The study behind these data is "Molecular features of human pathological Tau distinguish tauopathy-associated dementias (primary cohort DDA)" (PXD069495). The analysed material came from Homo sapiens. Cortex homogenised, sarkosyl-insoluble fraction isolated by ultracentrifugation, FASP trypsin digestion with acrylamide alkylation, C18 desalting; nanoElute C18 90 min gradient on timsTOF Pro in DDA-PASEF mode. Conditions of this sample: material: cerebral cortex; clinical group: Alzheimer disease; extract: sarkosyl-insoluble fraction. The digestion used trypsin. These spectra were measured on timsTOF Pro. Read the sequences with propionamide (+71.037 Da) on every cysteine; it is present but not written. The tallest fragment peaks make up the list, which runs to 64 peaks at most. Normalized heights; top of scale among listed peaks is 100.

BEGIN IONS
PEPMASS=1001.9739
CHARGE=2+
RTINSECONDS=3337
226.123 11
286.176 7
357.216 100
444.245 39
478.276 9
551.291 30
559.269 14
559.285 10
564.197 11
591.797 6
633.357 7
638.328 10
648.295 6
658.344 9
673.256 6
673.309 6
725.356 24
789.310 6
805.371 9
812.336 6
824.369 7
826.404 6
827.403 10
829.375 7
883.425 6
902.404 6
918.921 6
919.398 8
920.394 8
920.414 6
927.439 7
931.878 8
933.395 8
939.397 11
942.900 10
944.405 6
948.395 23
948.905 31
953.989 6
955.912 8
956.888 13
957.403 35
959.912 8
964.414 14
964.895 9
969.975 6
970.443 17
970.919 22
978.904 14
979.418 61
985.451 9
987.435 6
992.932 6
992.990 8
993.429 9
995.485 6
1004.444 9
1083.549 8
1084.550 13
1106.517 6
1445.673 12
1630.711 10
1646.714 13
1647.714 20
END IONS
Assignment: HLSNVSSTGSIDM[Oxidation]VDSPQL, very high
PTMs: oxidation on M13
Precursor error: +1.0 ppm
Share of listed intensity explained: 39%
Backbone bonds with an ion: 12 of 18
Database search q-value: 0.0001
Protein: Microtubule-associated protein tau (MAPT, P10636)
Position in protein: 724-742
Measured neutral mass: 2001.933 Da
Termini: one end was not made by the enzyme
Order not fixed by the main ion series: H1-V5, P17-L19
Peak assignments:
mz,ion
357.216,y3
444.245,y4
551.291,b5
725.356,b7
1647.714,b16 iso1
970.443,b10
559.269,y5
1646.714,b16
638.328,b6
658.344,y6
805.371,y7
920.394,y8
1083.549,b11
902.404,y8-H2O
969.975,p-CH4SO 2+
883.425,b9
826.404,b8
673.309,b13 2+